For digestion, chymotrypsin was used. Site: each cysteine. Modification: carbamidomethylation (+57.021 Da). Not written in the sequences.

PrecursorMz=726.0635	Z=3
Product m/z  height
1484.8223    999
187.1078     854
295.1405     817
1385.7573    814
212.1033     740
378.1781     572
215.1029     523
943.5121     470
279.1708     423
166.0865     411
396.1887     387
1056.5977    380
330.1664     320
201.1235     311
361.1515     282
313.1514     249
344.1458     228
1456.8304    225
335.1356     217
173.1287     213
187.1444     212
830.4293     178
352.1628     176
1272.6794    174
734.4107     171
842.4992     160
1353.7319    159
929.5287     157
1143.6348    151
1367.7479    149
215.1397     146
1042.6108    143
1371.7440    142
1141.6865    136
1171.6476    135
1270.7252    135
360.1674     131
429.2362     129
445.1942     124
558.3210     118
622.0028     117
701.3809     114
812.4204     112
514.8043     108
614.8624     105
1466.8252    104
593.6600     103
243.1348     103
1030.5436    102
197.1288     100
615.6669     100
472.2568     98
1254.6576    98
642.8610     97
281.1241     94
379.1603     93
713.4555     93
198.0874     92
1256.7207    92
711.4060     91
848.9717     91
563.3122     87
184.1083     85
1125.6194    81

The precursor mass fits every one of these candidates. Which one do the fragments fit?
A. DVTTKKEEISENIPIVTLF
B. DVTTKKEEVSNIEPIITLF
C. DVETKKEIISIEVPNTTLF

C, DVETKKEIISIEVPNTTLF. Count the b and y ions that match: 3 for A, 4 for B and 14 for C.

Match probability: 99%
Annotated peaks: 166.0865 (y1), 173.1287 (int(IS-CO)), 184.1083 (int(PN-CO)), 187.1078 (a2), 187.1444 (int(TL-CO)), 197.1288 (int(VP)), 201.1235 (int(IS)), 212.1033 (int(PN)), 215.1029 (b2), 215.1397 (int(TL)), 243.1348 (int(EI)), 279.1708 (y2), 295.1405 (int(PNT-H2O)), 313.1514 (int(PNT)), 330.1664 (int(VET)), 344.1458 (b3), 429.2362 (int(SIEV)), 445.1942 (b4), 472.2568 (b8++), 563.3122 (b10-H2O++), 701.3809 (b6), 812.4204 (b7-H2O), 830.4293 (b7), 943.5121 (b8), 1056.5977 (b9), 1125.6194 (b10-H2O), 1143.6348 (b10), 1256.7207 (b11), 1367.7479 (b12-H2O), 1385.7573 (b12), 1456.8304 (a13), 1466.8252 (b13-H2O), 1484.8223 (b13)